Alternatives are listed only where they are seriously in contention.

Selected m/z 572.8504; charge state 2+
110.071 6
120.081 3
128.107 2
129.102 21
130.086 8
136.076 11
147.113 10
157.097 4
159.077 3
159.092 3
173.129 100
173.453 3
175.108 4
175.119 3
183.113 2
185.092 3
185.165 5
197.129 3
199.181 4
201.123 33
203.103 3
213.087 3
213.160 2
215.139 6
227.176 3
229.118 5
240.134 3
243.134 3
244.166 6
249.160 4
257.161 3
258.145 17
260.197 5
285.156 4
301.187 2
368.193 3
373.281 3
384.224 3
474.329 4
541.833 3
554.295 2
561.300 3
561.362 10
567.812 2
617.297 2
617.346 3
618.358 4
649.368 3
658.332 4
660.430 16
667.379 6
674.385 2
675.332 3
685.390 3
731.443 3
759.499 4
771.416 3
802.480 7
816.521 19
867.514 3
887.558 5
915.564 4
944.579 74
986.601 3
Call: TVGAGVVSTIIK
Estimated confidence: 0.99
Cleavages seen: 10 of 11; Taxon: Sulfurospirillum multivorans
Marked peaks:
| m/z | ion |
|---|---|
| 129.10 | y1-H2O |
| 130.09 | y1-NH3 |
| 147.11 | y1 |
| 157.10 | VG internal |
| 173.13 | a2 |
| 183.11 | b2-H2O |
| 197.13 | TI-H2O internal |
| 199.18 | II-CO internal |
| 201.12 | b2 |
| 215.14 | TI internal |
| 227.18 | II internal |
| 240.13 | b3-H2O |
| 258.15 | b3 |
| 260.20 | y2 |
| 285.16 | VGAG internal |
| 368.19 | b5-H2O |
| 373.28 | y3 |
| 474.33 | y4 |
| 561.36 | y5 |
| 660.43 | y6 |
| 759.50 | y7 |
| 816.52 | y8 |
| 887.56 | y9 |
| 944.58 | y10 |

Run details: The study's record names Sulfurospirillum multivorans and Sulfurospirillum cavolei NBRC 109482. Experimental condition: material: cells; extract: crude extract, short SDS gel cleanup. The sample was digested using trypsin. Spectra were acquired by HCD fragmentation; the instrument was Orbitrap Fusion.